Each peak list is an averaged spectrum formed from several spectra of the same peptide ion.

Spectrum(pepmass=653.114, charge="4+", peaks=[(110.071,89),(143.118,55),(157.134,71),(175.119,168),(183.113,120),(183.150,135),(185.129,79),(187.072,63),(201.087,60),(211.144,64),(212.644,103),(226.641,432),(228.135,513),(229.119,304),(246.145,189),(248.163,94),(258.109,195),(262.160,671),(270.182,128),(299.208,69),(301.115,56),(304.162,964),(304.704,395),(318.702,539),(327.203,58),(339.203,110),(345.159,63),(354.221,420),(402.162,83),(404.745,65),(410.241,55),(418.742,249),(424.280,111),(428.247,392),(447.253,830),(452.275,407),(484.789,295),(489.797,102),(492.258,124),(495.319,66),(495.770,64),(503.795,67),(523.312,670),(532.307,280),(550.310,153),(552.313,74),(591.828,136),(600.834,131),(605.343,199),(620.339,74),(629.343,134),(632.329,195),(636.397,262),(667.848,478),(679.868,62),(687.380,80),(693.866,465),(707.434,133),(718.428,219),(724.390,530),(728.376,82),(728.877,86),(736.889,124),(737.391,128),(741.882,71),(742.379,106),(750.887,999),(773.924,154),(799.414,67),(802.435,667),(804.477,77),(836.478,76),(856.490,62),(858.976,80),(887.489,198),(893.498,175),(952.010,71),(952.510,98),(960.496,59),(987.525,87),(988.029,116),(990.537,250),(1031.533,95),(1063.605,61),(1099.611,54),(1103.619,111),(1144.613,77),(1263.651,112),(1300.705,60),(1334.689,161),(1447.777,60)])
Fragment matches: 110.071 [immonium H], 157.134 [int(AL-CO)], 175.119 [y1+], 185.129 [int(AL)], 187.072 [int(EG)], 201.087 [int(AE)], 226.641 [b3++], 228.135 [int(GLG)], 229.119 [int(LD)], 258.109 [int(AEG)], 262.160 [b4++], 270.182 [int(LGV)], 304.162 [y2+], 318.702 [b5++], 327.203 [int(GLGV)], 345.159 [int(IAC[+57.0215])], 354.221 [b6++], 402.162 [y3-NH3+], 418.742 [b7++], 424.280 [a3+], 447.253 [b8++], 452.275 [b3+], 495.319 [a4+], 495.770 [y7++], 503.795 [b9++], 523.312 [b4+], 532.307 [b10++], 552.313 [y8++], 632.329 [y9++], 636.397 [b5+], 667.848 [y10++], 707.434 [b6+], 724.390 [y11++], 773.924 [y12++], 802.435 [y13++], 804.477 [y5+], 836.478 [b7+], 858.976 [y14++], 887.489 [y15++], 893.498 [b8+], 952.010 [y16++], 952.510 [y16++ isotope], 987.525 [y17++], 988.029 [y17++ isotope], 990.537 [y7+], 1063.605 [b10+], 1103.619 [y8+], 1263.651 [y9+], 1334.689 [y10+], 1447.777 [y11+]
Peptide matches: {"[+144.1021]-VAHALAEGLGVIAC[+57.0215]IGEK[+144.1021]LDER": 0.99}
PTMs: an iTRAQ 4-plex tag on the N-terminus, carbamidomethylation on C14 and an iTRAQ 4-plex tag on K18; Formula: C108[13C]6H193N31[15N]2O34S; Share of listed intensity explained: 66%; Backbone bonds with an ion: 16 of 21

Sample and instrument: The origin of the sample is Plasmodium falciparum. The method of fragmentation was HCD.